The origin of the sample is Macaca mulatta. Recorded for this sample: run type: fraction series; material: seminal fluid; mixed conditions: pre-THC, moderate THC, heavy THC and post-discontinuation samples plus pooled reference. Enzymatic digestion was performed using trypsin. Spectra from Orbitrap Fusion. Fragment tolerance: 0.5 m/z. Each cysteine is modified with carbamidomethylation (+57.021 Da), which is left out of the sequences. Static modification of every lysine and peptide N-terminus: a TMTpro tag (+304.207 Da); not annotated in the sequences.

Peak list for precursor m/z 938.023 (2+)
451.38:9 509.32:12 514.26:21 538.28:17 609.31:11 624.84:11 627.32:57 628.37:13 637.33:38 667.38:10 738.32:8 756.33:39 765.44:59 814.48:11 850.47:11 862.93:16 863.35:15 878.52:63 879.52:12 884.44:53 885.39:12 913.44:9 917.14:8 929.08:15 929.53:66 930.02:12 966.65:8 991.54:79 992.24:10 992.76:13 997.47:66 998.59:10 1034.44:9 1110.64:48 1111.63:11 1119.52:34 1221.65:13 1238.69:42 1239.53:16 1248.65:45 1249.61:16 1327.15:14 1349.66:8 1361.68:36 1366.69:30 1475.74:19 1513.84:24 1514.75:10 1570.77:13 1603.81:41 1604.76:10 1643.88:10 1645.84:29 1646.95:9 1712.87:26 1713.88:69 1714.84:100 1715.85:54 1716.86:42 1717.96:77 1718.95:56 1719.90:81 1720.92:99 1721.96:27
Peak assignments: y4 at 514.26, y5 at 627.32, y6 at 756.33, y7 at 884.44, y8 at 997.47, y9 at 1110.64, y10 at 1238.69, y11 at 1366.69, y12 at 1513.84, b2 at 509.32, b3 at 637.33, b4 at 765.44, b5 at 878.52, b6 at 991.54, b7 at 1119.52, b8 at 1248.65, b9 at 1361.68, b10 at 1475.74, b11 at 1603.81, y6-H2O at 738.32, y10-NH3 at 1221.65, y11-NH3 at 1349.66, a5 at 850.47, a3 or y5-H2O at 609.31, parent-H2O^2 at 929.08, y5+i at 628.37, b5+i at 879.52, y7+i at 885.39, y8+i at 998.59, y9+i at 1111.63, y10+i at 1239.53, b8+i at 1249.61, y12+i at 1514.75, b11+i at 1604.76
Likeliest peptide: GFQQLLQELNQPR
Reliability: 99%
Formula: C77[13C]7H136N22[15N]2O24; Calculated mass: 1874.0335 Da; Bonds covered: 11 of 12; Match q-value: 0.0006; Neutral mass: 1874.031 Da; Stretches of unproven order: P12-R13